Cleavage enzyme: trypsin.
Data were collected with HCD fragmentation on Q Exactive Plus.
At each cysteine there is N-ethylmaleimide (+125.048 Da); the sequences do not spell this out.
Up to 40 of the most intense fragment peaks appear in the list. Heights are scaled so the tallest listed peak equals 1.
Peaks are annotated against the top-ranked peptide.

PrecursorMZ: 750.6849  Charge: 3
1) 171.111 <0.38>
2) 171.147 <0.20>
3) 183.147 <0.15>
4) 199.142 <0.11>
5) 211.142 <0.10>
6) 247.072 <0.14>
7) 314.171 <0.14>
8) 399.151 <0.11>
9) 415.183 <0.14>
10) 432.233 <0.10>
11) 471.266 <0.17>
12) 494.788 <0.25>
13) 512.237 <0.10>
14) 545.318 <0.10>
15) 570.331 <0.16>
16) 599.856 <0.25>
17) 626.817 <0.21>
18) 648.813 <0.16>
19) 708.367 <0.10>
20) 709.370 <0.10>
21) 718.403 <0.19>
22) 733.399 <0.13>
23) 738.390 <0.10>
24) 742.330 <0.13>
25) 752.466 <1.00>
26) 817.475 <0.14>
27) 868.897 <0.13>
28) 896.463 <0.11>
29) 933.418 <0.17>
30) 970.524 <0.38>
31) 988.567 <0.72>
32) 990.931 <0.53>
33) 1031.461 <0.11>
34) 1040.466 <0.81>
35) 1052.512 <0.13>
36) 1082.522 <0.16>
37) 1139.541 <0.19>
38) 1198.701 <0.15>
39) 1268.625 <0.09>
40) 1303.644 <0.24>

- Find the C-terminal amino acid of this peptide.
  Lysine, K.

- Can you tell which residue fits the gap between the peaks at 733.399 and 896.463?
  The gap amounts to 163.064; the matching residue is tyrosine (Y) at residue mass 163.063.

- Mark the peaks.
  171.111 = b2+, 314.171 = internal VVD, 471.266 = y5+, 570.331 = y6+, 733.399 = y7+, 868.897 = y16++, 896.463 = y8+, 933.418 = y17++, 990.931 = y18++, 1031.461 = y19-H2O++, 1040.466 = y19++, 1082.522 = y10+, 1268.625 = y12+

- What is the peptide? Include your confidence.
  AVVDESEDHSVADYYVSASAK[+8.0142]
Probability: 0.99

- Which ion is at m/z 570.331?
  m/z 570.331 is identified as y6+, representing the last 6 residues (VSASAK), charge 1+.